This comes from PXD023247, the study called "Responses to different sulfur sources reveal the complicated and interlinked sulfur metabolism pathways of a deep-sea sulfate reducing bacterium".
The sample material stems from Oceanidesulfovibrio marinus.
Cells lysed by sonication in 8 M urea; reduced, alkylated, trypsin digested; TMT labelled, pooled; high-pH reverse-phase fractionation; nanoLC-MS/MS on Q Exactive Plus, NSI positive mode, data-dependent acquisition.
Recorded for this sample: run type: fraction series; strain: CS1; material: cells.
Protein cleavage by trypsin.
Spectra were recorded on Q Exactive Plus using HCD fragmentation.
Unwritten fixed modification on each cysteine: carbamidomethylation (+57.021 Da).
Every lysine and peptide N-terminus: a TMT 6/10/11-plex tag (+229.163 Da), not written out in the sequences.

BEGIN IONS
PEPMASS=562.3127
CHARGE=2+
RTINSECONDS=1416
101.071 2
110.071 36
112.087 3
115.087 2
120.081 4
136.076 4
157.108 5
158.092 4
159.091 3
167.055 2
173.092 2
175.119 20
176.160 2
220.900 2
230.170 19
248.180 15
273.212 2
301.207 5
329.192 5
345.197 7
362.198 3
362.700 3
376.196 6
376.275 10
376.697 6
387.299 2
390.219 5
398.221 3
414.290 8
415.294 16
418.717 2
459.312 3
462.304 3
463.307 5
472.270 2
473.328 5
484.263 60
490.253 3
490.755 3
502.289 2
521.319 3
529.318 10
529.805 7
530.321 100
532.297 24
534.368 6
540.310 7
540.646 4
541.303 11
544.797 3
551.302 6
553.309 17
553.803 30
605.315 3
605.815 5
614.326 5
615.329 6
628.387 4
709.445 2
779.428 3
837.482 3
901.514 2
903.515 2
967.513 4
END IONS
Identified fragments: 175.119 y1; 329.192 y3; 779.428 y6; 390.219 y6++; 345.197 b1; 398.221 b4++; 157.108 y1-H2O; 158.092 y1-NH3; 553.309 precursor-H2O++; 553.803 precursor-NH3++; 112.087 Imm-R-NH3; 120.081 Imm-F; 230.170 intact tag
Best match: DFFRPGR
Confidence: likely